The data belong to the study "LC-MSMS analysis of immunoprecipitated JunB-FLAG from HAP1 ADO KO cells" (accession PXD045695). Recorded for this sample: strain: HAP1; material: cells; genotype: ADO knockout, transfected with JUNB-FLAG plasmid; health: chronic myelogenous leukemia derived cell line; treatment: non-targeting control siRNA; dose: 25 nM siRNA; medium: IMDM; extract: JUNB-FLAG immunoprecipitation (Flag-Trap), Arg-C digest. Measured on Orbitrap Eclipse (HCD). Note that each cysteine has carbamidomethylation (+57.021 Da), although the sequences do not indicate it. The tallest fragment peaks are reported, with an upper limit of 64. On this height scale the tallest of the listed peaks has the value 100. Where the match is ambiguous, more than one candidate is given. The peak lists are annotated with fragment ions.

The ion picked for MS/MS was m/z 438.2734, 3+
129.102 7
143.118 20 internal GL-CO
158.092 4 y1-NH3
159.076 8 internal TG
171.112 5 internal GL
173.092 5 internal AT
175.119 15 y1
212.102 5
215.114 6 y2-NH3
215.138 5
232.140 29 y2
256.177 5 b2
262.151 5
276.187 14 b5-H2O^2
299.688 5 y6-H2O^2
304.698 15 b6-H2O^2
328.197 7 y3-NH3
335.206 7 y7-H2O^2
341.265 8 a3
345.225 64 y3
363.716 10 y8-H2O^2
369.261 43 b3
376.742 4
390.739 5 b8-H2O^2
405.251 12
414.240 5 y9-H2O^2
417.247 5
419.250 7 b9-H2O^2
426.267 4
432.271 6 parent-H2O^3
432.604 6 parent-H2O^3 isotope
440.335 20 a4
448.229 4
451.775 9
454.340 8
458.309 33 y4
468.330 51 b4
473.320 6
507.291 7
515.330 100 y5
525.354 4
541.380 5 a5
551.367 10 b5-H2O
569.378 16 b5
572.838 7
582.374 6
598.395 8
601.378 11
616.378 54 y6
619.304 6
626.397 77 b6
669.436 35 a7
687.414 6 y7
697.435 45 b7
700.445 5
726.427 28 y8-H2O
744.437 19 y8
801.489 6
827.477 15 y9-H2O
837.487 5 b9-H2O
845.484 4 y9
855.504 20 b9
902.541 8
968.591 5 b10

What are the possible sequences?
- RVLVTGATGLLGR (confidence 0.99)

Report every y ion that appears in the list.
y1, y2, y3, y4, y5, y6, y7, y8 and y9.

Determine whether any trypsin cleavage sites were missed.
Missed sites: 1, after R1.

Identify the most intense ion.
m/z 515.330 is identified as y5, representing the last 5 residues (GLLGR), charge 1+.